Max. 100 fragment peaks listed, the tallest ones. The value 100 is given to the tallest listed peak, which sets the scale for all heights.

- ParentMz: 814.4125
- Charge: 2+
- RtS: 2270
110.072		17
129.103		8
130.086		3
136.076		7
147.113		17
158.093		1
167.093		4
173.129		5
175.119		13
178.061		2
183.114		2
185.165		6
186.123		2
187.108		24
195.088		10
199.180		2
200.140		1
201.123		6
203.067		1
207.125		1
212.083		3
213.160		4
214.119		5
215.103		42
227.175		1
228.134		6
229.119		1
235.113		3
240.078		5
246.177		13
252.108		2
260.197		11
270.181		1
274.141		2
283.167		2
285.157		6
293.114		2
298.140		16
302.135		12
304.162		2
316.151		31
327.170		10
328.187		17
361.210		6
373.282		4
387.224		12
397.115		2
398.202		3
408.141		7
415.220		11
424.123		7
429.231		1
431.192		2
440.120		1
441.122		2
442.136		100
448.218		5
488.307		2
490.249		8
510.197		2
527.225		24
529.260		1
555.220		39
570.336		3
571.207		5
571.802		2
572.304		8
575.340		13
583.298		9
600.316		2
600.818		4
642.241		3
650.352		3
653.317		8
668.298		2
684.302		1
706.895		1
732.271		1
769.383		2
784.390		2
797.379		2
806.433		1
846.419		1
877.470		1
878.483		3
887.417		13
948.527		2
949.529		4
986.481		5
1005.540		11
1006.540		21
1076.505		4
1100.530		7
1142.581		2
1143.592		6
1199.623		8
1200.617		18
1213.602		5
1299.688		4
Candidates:
#1 ISDVINVAYYEDVK: 99%
Precursor error: -2.2 ppm | Cleavages seen: 11 of 13 | Source protein: DNA-directed RNA polymerase subunit beta (PF1564, Q8U0M3) | Stretches of unproven order: I1-S2, A8-Y9
Fragment assignments: 129.103 is y1-H2O+, 130.086 is y1-NH3+, 136.076 is immonium Y, 147.113 is y1+, 173.129 is a2+, 183.114 is b2-H2O+, 201.123 is b2+, 246.177 is y2+, 285.157 is int. NVA, 298.140 is b3-H2O+, 302.135 is int. SDV, 316.151 is b3+, 328.187 is int. DVI, 361.210 is y3+, 387.224 is a4+, 408.141 is int. YED, 415.220 is b4+, 448.218 is int. NVAY, 490.249 is y4+, 571.207 is int. YYED, 653.317 is y5+, 887.417 is y7+, 986.481 is y8+, 1100.530 is y9+, 1213.602 is y10+

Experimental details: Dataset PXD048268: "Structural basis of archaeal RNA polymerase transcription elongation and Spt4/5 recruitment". organism=Pyrococcus furiosus. The digest was prepared with trypsin. Run on Q Exactive HF.